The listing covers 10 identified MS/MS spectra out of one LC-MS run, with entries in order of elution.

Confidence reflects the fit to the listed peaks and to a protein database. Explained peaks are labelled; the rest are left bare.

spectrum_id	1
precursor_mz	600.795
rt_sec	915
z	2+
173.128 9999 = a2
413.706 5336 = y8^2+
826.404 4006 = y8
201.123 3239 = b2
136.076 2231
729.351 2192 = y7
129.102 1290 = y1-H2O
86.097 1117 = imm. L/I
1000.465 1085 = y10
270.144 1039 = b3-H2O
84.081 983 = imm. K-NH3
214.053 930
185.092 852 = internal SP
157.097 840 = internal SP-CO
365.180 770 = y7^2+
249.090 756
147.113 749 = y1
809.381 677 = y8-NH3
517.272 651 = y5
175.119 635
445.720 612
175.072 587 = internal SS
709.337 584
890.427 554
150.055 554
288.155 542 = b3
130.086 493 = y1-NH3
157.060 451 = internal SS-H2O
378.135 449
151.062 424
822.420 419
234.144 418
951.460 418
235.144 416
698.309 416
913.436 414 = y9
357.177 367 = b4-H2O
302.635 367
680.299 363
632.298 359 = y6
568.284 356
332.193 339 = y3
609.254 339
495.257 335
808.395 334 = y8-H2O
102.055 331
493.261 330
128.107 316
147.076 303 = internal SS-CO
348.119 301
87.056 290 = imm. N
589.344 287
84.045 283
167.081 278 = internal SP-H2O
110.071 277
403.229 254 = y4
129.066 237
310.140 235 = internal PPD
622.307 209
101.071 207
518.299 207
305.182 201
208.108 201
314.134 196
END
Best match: SISSPPDNANAK
Assignment confidence: very strong
Other candidates: none
Modifications: none
Share of listed intensity explained: 73%
Protein match: Galectin carbohydrate recognition domain (EmuJ_000226500, A0A087W1R9)
Residues the ladder does not order: S1-I2, N10-A11
Apparently also in the isolation window: TM(ox)ELSESTASK, 2+, precursor 600.27. Ions: y2 234.144, b2 249.090, y3 305.182, b3 378.135, y5 493.261, y6 622.307, y7 709.337, y8 822.420, y9 951.460

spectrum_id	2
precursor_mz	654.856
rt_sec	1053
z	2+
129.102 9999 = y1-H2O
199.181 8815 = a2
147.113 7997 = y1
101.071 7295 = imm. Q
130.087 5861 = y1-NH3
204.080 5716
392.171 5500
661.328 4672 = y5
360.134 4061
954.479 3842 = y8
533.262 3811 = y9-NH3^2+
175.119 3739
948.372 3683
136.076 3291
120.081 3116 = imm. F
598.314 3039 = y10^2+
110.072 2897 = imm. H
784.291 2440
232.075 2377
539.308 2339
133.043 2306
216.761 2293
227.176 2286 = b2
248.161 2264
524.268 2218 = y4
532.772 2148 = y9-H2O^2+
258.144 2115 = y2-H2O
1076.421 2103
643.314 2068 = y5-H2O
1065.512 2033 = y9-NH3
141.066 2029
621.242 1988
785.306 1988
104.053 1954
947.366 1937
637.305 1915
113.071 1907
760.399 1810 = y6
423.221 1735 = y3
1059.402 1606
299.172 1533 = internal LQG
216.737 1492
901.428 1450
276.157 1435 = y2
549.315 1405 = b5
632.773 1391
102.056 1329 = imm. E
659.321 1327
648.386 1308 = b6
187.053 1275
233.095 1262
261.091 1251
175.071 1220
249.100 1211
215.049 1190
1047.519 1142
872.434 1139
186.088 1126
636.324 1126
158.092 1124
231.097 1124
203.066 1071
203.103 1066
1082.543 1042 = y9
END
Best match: ILQGHVHTFEK
Assignment confidence: very strong
Other candidates: none
Modifications: none
Share of listed intensity explained: 52%
Protein match: U5 small nuclear ribonucleoprotein 40 kDa protein (EmuJ_000472000, A0A068XZ51)
Residues the ladder does not order: G4-H5
Apparently also in the isolation window: C(cam)AQYYNDGC(cam)R, 2+, precursor 653.75. Ions: y1 175.119, b2 232.075, b3 360.134, y3 392.171, y5 621.242, y7 947.366

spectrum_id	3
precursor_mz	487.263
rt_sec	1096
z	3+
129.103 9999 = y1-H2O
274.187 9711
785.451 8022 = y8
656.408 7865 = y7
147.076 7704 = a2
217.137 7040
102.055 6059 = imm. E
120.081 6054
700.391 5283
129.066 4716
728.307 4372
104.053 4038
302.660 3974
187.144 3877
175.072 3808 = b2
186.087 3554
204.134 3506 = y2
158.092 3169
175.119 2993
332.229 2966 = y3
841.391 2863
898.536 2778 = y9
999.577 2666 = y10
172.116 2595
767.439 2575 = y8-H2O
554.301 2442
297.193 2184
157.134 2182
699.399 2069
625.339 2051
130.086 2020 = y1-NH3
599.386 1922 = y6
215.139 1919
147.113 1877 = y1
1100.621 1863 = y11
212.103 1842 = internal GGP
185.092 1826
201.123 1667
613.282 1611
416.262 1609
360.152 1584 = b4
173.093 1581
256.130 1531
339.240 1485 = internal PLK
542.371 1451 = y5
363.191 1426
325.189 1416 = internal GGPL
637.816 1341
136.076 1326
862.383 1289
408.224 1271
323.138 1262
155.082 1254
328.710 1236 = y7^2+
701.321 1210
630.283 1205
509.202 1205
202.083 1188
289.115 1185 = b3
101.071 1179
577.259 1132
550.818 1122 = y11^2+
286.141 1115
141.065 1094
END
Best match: SSNATTIEGGPLKGK
Assignment confidence: very strong
Other candidates: none
Modifications: none
Share of listed intensity explained: 42%
Protein match: Carbonic anhydrase (EmuJ_000535400, A0A068Y7B2)
Residues the ladder does not order: P11-L12

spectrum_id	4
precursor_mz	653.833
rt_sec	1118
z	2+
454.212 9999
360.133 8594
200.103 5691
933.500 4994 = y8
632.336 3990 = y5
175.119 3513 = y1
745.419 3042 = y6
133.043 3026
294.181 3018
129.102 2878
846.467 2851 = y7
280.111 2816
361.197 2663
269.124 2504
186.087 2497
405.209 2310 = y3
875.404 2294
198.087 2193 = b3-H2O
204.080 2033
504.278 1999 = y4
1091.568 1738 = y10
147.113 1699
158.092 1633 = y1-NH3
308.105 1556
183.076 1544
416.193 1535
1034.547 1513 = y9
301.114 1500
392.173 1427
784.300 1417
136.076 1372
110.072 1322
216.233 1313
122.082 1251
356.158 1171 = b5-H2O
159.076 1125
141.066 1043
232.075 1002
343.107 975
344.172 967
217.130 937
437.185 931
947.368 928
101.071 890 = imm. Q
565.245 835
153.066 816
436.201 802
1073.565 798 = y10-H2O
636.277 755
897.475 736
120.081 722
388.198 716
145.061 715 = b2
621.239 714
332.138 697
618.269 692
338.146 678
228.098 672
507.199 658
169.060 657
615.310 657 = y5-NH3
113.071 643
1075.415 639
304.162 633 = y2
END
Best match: GSAGTSTIQVTER
Assignment confidence: very strong
Other candidates: none
Modifications: none
Share of listed intensity explained: 29%
Protein match: Galectin carbohydrate recognition domain (EmuJ_000226500, A0A087W1R9)
Residues the ladder does not order: G1-S2

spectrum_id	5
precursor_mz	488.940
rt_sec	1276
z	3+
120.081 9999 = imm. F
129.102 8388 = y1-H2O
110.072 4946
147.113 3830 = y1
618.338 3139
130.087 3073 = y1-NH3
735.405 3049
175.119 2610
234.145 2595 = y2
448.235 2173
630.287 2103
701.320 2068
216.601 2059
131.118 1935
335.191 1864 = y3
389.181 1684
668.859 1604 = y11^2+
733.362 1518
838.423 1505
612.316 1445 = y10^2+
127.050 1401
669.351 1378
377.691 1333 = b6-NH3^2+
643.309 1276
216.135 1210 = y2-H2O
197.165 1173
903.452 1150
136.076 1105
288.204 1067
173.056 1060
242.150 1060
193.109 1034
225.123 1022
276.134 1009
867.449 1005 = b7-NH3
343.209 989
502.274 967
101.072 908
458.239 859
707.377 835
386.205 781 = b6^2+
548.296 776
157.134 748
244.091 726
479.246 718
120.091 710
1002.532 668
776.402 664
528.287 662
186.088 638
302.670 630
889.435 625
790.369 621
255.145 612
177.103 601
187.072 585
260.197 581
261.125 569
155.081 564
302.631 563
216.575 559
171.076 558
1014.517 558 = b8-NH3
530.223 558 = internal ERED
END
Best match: KIEREDLFVTSK
Assignment confidence: very strong
Other candidates: none
Modifications: none
Share of listed intensity explained: 39%
Protein match: Aldo keto reductase family 1 member B4 (EmuJ_001163200, A0A068Y0M7)
Residues the ladder does not order: E3-D6, L7-V9

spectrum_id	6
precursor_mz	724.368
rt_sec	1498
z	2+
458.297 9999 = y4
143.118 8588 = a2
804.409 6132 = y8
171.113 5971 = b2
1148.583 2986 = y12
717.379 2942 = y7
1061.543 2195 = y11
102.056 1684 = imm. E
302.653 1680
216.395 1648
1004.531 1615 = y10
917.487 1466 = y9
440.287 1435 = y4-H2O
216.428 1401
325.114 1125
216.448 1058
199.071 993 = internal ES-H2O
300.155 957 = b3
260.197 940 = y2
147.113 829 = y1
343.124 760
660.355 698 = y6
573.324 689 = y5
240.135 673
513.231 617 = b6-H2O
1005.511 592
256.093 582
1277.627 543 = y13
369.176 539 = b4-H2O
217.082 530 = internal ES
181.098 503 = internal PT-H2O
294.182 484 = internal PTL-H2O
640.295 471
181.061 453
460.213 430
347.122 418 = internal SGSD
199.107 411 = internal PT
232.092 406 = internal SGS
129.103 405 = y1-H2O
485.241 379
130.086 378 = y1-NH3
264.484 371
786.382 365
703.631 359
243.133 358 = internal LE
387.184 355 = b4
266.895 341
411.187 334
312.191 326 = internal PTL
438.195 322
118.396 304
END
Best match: GLESGSLSGSDPTLK
Assignment confidence: very strong
Other candidates: none
Modifications: none
Share of listed intensity explained: 81%
Protein match: Tetraspanin (EmuJ_001077100, B6VFH7)
Residues the ladder does not order: G1-L2, P12-T13

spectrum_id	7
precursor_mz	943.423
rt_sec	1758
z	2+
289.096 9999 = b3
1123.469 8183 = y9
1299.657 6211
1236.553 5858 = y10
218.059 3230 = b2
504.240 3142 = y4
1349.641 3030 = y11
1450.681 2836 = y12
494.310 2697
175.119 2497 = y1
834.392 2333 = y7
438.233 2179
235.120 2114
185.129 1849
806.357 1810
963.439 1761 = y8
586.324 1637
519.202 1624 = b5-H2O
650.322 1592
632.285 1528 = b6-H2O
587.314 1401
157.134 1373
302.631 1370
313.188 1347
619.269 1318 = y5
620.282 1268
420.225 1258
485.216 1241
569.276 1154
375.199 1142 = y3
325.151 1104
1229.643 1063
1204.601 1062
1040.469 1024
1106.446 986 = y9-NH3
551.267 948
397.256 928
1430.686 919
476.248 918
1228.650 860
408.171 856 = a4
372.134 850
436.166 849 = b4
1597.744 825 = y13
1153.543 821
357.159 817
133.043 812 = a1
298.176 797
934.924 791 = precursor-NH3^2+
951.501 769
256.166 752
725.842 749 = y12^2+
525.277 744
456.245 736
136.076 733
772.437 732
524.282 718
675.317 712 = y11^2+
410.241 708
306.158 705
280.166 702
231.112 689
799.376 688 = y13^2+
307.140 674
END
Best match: C(cam)GAFTLIC(cam)ESKDEAER
Assignment confidence: very strong
Other candidates: none
Modifications: carbamidomethylation on C1 and carbamidomethylation on C8
Share of listed intensity explained: 52%
Protein match: Aspartate aminotransferase, mitochondrial (EmuJ_001134100, A0A068YN78)
Residues the ladder does not order: C1-G2, S10-K11, A14-E15
Apparently also in the isolation window: TGPSLMPGGHAEAWPHIK, 2+, precursor 943.47. Ions: y3 397.256, b5 456.245, y4 494.310, y8 951.501, y12 1299.657

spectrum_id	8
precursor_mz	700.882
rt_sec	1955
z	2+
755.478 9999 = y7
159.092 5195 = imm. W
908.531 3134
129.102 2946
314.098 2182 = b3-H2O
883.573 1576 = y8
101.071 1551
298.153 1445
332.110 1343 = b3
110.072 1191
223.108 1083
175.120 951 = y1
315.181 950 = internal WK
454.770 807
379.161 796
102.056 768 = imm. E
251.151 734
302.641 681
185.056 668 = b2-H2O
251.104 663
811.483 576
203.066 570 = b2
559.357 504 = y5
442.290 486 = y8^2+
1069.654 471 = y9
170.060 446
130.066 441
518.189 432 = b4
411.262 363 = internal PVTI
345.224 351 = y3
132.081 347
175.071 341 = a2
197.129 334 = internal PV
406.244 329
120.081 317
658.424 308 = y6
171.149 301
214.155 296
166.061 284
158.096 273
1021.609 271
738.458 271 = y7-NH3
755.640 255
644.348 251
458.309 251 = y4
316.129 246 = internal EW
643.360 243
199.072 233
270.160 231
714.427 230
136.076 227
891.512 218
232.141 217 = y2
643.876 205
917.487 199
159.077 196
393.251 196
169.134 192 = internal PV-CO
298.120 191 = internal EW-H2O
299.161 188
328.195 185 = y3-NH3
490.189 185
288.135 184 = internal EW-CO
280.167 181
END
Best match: DSEWKPVTILGR
Assignment confidence: very strong
Other candidates: none
Modifications: none
Share of listed intensity explained: 57%
Protein match: Small ribosomal subunit protein uS5 (EmuJ_000726300, A0A068YBX4)
Residues the ladder does not order: D1-S2
Apparently also in the isolation window: SYQLPPGAAGLAVR, 2+, precursor 700.39. Ions: b2 251.104, b3 379.161, y8 714.427, y9 811.483, y10 908.531, y11 1021.609

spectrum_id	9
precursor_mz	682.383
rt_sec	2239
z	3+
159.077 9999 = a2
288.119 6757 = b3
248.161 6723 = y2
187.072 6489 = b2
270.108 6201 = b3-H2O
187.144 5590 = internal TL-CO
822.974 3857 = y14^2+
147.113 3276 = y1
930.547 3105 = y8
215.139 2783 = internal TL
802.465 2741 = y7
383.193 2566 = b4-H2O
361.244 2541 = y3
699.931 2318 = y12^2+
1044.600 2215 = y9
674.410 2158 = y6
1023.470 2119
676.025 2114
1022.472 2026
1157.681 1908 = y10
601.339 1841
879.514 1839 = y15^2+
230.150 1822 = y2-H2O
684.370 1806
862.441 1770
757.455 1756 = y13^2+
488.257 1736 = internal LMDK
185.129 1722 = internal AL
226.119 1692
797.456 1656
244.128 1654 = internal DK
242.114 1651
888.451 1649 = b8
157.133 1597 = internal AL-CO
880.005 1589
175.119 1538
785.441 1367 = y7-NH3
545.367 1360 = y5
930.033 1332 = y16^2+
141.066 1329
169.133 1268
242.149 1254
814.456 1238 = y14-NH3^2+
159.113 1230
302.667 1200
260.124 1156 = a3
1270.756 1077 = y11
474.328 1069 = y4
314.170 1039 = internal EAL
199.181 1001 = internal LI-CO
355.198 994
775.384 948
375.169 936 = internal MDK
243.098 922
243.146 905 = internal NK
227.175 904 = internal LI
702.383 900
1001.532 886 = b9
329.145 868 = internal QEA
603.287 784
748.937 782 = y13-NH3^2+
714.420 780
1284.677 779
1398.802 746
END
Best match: DATLMDKLINKQEALITK
Assignment confidence: very strong
Other candidates: none
Modifications: none
Share of listed intensity explained: 75%
Protein match: Spectrin beta chain (EmuJ_000849000, A0A068YF82)
Residues the ladder does not order: D1-A2

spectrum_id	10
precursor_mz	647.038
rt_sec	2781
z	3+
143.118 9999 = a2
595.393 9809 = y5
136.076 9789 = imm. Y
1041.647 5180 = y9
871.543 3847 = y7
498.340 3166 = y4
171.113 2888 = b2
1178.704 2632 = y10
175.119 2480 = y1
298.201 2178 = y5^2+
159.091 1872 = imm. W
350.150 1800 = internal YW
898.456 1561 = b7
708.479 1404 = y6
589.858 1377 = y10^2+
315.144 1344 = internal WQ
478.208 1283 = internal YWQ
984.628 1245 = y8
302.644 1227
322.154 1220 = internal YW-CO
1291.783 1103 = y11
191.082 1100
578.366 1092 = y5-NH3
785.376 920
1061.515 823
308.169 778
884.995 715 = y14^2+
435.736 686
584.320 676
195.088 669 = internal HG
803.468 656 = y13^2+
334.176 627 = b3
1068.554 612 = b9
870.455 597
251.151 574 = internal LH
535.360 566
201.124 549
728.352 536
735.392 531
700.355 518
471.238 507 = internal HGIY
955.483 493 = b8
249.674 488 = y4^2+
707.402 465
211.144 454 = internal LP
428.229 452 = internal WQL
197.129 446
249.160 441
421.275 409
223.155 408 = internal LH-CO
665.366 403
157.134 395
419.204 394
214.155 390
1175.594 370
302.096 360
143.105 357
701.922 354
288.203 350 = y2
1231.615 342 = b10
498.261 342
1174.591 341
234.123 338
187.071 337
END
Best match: AVYWQLHGIYLPPLLR
Assignment confidence: very strong
Other candidates: none
Modifications: none
Share of listed intensity explained: 83%
Protein match: Galactose-1-phosphate uridylyltransferase (EmuJ_000689300, A0A068Y818)
Residues the ladder does not order: A1-V2, W4-Q5, P13-L14

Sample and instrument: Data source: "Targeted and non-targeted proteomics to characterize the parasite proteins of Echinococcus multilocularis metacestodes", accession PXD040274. The sample analysed here came from Echinococcus multilocularis. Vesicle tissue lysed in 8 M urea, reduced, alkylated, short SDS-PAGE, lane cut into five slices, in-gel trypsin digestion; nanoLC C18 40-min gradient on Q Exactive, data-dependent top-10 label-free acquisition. Sample conditions: material: metacestode vesicle tissue; method: nanoLC C18, Q Exactive, data-dependent label-free. Protease for the digest: trypsin. The spectra were recorded with HCD fragmentation.